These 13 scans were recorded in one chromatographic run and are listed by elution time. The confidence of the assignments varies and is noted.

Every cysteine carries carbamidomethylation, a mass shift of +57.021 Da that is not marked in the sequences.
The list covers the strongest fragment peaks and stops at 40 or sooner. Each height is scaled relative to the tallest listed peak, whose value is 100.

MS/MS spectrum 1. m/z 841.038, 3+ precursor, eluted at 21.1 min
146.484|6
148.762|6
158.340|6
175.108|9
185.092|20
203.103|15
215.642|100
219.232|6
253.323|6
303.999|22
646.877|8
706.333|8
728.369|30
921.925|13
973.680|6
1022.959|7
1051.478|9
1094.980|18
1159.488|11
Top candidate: TTESGSDSESKPEQEAEPQEAAGR picked at isotope +1 [probable]
Peak labels: 728.37 y_7; 185.09 b_2-H2O; 1094.98 y_21(2+); 203.10 b_2; 921.93 y_17(2+); 1159.49 y_22(2+); 175.11 a_2; 1051.48 y_20(2+); 706.33 y_13(2+); 1022.96 y_19(2+)

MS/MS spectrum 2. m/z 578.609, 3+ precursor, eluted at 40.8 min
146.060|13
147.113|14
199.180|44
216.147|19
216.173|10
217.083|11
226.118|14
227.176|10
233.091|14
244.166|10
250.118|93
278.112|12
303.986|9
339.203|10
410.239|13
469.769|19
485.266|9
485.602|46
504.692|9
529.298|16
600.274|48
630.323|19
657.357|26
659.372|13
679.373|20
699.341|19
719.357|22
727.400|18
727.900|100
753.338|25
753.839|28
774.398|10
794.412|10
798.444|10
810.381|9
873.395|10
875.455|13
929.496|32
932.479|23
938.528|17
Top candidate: DRVNDVCTN[+0.9840]GQDLVK [probable]
Peak labels: 600.27 b_5; 699.34 b_6; 147.11 y_1; 659.37 y_6; 774.40 y_7

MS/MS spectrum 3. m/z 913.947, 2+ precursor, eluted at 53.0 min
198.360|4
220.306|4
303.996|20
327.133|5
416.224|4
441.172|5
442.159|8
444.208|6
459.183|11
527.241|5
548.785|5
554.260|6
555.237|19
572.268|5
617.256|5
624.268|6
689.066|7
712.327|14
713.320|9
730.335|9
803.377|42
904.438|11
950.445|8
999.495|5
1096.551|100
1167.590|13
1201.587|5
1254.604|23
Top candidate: QSENISAPPVPSEDIDK picked at isotope +1 [probable]
Peak labels: 1096.55 y_10; 803.38 y_7; 555.24 b_5-NH3; 712.33 b_7-H2O; 1167.59 y_11; 904.44 p-H2O(2+); 459.18 b_4; 730.34 b_7; 442.16 b_4-NH3; 554.26 b_5-H2O; 444.21 int(SENI); 441.17 b_4-H2O; 999.50 y_9; 548.79 y_10(2+); 572.27 b_5; 327.13 b_3-H2O

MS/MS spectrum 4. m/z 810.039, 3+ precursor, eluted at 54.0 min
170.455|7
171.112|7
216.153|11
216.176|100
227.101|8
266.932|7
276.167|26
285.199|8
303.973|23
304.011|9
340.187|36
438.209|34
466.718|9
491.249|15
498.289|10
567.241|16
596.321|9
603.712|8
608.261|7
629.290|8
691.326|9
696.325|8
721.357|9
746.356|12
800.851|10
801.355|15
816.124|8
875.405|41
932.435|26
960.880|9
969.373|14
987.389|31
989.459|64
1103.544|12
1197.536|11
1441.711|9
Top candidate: ETGPEAADSEPLELGGP[+15.9949]AAESEQK [uncertain]
Peak labels: 989.46 y_10; 875.41 y_8; 340.19 int(EPL); 438.21 y_8(2+); 987.39 b_10; 932.44 y_9; 567.24 b_6-H2O; 491.25 y_4; 969.37 b_10-H2O; 1197.54 b_12; 466.72 y_9(2+); 691.33 y_6; 1441.71 y_14; 721.36 y_14(2+); 227.10 int(PE); 171.11 int(LG)

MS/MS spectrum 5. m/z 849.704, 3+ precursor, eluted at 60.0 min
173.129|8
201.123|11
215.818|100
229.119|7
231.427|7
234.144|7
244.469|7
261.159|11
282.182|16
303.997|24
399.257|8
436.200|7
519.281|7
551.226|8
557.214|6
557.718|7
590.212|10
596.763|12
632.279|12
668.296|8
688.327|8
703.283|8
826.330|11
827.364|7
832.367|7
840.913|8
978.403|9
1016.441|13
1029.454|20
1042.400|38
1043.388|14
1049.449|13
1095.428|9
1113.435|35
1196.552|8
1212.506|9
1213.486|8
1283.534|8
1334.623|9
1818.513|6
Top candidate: VTVVCEPEDYAAVASEM[+15.9949]QDSDSK picked at isotope +1 [secure]
Peak labels: 1042.40 y_9; 1113.44 y_10; 1029.45 b_9; 282.18 b_3-H2O; 826.33 y_7; 201.12 b_2; 1212.51 y_11; 1095.43 y_10-H2O; 978.40 y_9-CH4SO; 688.33 b_6; 551.23 y_5; 1283.53 y_12; 173.13 a_2; 399.26 b_4; 436.20 y_4; 557.72 y_10(2+) isotope; 234.14 y_2; 557.21 y_10(2+)

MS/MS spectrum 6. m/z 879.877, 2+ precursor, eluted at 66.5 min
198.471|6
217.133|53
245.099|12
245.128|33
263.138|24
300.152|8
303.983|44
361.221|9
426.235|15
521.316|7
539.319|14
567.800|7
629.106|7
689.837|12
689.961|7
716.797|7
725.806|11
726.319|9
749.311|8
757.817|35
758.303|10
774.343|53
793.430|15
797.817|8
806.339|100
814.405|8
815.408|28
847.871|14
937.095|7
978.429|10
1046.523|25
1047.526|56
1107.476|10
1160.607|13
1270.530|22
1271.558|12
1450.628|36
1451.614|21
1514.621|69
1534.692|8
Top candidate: FPPM[+15.9949]YEENSRDNPF [favoured]; else FPP[+15.9949]MYEENSRDNPF [outside chance]
Peak labels, assuming the first: 806.34 y_13(2+); 1514.62 y_12; 774.34 y_13-CH4SO(2+); 217.13 a_2; 1450.63 y_12-CH4SO; 757.82 y_12(2+); 245.13 b_2; 263.14 y_2; 1270.53 y_10; 847.87 p-CH4SO(2+); 978.43 y_8; 1107.48 y_9; 797.82 y_13-NH3(2+)

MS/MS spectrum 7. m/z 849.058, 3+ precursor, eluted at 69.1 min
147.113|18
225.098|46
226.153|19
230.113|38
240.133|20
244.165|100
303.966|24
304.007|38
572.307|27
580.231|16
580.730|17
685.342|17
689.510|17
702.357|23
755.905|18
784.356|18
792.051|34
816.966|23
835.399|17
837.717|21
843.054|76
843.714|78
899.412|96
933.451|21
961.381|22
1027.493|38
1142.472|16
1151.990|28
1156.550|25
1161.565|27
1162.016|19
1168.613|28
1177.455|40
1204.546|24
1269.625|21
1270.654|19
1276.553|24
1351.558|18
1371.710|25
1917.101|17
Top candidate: HSSYEDELSEVLEKPN[+0.9840]DQAEPK [probable]; else HSSYEDELSEVLEKPNDQ[+0.9840]AEPK [outside chance]
Peak labels, assuming the first: 244.17 y_2; 899.41 y_8; 843.05 p-H2O(3+); 225.10 b_2; 1177.46 b_10; 1027.49 y_9; 572.31 y_5; 1156.55 y_10; 1276.55 b_11; 1204.55 y_21(2+); 961.38 b_8; 1269.63 y_11; 226.15 y_2-H2O; 784.36 y_7-H2O; 147.11 y_1; 580.73 b_10-H2O(2+) isotope; 580.23 b_10-H2O(2+)

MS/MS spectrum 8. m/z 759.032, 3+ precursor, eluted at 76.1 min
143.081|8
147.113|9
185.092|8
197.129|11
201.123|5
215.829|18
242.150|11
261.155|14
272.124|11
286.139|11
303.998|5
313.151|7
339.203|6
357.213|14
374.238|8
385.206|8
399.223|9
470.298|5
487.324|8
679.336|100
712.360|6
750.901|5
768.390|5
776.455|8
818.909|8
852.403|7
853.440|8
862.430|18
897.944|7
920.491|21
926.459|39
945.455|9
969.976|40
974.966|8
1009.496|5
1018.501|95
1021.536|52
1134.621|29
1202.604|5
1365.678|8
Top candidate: no peptide assigned

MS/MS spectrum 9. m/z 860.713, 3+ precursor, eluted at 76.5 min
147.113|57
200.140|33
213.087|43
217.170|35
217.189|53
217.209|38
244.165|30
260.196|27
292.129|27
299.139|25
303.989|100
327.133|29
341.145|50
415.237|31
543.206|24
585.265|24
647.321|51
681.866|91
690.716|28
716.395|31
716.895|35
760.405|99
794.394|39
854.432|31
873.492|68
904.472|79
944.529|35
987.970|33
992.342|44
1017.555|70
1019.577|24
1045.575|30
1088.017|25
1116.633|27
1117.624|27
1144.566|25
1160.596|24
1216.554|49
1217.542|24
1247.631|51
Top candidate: YYAEM[+15.9949]CASPDQSDTALLEEELK picked at isotope +1 [secure]
Peak labels: 760.41 y_6; 873.49 y_7; 147.11 y_1; 1247.63 y_11; 647.32 y_5; 341.15 int(PDQ); 992.34 b_8; 794.39 y_14(2+); 944.53 y_8; 1045.58 y_9; 327.13 b_2; 260.20 y_2; 299.14 a_2; 543.21 int(PDQSD); 1160.60 y_10

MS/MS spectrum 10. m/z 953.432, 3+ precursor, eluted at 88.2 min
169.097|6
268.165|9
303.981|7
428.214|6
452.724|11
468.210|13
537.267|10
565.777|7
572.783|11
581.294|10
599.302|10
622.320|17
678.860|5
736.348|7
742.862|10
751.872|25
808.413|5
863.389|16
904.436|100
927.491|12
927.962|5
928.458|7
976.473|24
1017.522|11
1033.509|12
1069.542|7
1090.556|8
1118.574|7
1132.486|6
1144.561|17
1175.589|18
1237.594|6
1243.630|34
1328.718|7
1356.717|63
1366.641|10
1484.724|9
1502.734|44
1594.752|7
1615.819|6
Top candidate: DESEEMAPNPFSQLTDQELEEYKK picked at isotope +1 [uncertain]
Peak labels: 976.47 y_16-NH3(2+); 1033.51 y_17(2+); 928.46 y_15(2+) isotope; 927.96 y_15(2+)

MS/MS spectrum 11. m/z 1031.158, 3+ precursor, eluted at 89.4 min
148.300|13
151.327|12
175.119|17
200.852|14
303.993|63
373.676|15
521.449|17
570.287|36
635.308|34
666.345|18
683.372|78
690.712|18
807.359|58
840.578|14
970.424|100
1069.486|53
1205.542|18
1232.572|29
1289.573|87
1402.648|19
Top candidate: ALADAQIPYSAVEQACIGYVYGDSTSGQR picked at isotope +1 [probable]
Peak labels: 970.42 y_9; 1289.57 y_12; 683.37 b_7; 807.36 y_8; 1069.49 y_10; 570.29 b_6; 635.31 y_6; 1232.57 y_11; 1402.65 y_13; 666.35 b_7-NH3; 175.12 y_1

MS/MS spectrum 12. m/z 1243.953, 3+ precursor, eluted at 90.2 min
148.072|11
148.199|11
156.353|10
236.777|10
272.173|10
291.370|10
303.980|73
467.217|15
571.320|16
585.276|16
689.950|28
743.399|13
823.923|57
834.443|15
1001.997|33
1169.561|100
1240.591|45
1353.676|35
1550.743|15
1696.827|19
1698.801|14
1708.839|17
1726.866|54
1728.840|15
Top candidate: EVANAASDGLSRLDLDVPDSGPPVLAPSNDVDAAQPR picked at isotope +1 [uncertain]
Peak labels: 1169.56 y_11; 823.92 y_16(2+); 1726.87 b_17; 1240.59 y_12; 1353.68 y_13; 1002.00 y_20(2+); 1708.84 b_17-H2O; 585.28 y_11(2+); 467.22 b_5-H2O; 272.17 y_2

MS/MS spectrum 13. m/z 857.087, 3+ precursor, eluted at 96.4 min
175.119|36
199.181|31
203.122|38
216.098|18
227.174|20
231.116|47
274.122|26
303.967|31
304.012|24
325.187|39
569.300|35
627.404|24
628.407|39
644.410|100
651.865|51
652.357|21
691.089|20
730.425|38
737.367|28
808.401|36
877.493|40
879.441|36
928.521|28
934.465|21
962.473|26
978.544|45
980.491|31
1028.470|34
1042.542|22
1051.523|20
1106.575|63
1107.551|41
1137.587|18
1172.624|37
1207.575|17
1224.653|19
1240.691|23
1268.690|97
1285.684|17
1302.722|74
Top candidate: NTSEFDVLVIGGGATGSGCALDAVTR picked at isotope +2 [uncertain]
Peak labels: 879.44 y_19-NH3(2+); 175.12 y_1; 962.47 y_9; 216.10 b_2; 1207.58 y_12

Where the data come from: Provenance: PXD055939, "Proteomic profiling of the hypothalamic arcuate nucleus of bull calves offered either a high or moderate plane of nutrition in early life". Sample organism: Bos taurus. The study asks how a high versus moderate plane of nutrition from 2 to 12 weeks of age affects the proteome of the hypothalamic arcuate nucleus in dairy bull calves, in the context of earlier reproductive development. Arcuate nucleus tissue was collected at 12 weeks of age from calves in both diet groups and analysed by label-free proteomics, alongside miRNA and mRNA sequencing. Conditions of this sample: material: hypothalamic arcuate nucleus. Protease used: trypsin. Instrument = Q Exactive HF; fragmentation = HCD.